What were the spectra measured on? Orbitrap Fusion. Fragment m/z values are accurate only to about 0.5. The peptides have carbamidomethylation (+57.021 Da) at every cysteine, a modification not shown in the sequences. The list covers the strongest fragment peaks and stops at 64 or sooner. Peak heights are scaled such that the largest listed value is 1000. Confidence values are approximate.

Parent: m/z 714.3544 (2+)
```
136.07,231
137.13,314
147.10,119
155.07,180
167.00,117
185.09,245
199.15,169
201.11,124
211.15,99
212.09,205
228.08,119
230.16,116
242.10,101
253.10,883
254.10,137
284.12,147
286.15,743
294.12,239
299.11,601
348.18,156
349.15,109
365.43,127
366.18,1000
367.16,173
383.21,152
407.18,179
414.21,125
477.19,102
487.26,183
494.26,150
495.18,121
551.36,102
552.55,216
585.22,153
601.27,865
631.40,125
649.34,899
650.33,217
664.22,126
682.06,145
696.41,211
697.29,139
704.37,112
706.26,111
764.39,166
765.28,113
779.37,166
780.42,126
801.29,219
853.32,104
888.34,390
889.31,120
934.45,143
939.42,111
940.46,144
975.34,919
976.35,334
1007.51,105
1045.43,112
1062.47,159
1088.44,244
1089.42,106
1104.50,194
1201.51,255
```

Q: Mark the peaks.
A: 155.07 y1, 649.34 y6, 764.39 y7, 934.45 y9, 253.10 b2, 494.26 b4, 551.36 b5, 664.22 b6, 779.37 b7, 137.13 y1-18, 477.19 b4-17, 1045.43 b10-17, 348.18 b3-18 or y3-18, 366.18 y3 or b3, 1062.47 b10 or y10, 650.33 y6 13C

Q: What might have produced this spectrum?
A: DHLQGLDPGEPNK(+8.01)
Assignment confidence: confident
Could also be: -

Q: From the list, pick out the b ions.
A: b2, b4, b5, b6 and b7.